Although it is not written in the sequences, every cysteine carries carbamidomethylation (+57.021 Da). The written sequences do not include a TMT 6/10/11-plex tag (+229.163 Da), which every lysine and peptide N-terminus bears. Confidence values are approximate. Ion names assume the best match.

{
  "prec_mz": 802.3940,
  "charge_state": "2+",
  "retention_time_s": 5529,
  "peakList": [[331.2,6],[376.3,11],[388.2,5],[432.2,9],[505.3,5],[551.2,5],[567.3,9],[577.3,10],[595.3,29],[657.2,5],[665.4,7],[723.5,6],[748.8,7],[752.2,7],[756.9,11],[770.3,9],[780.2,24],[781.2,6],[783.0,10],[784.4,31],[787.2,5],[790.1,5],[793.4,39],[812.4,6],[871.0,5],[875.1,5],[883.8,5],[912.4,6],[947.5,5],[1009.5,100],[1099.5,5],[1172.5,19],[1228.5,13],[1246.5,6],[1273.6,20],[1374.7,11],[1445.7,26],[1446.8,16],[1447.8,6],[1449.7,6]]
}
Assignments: {"376.3": "y1", "665.4": "y3", "752.2": "y4", "912.4": "y5", "1009.5": "y6", "1172.5": "y7", "1273.6": "y8", "331.2": "b1", "432.2": "b2", "595.3": "b3", "1099.5": "b7", "1228.5": "b8", "577.3": "b3-H2O", "567.3": "a3", "793.4": "precursor-H2O++"}
Top hit: TTYPCSCEK [0.99]
Formula: C62[13C]8H112N14[15N]2O22S2
Calculated monoisotopic mass: 1602.7788 Da
Precursor mass error: -3.3 ppm
Explained intensity: 56%
Protein match: CD82 antigen (Cd82, O70352)
Protein positions: 170-178
Neutral mass: 1602.773 Da
Stretches of unproven order: none

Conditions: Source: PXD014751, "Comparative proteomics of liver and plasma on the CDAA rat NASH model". Biological source: Rattus norvegicus. Sample conditions: strain: Han Wistar (RjHan:WI); time: 12 weeks on diet; diet: CDAA and CSAA animals mixed in one TMT plex. The peptides come from proteins digested with trypsin. Instrument and fragmentation method: Orbitrap Fusion Lumos, CID. Fragment masses are of low resolution, good to about 0.5 m/z.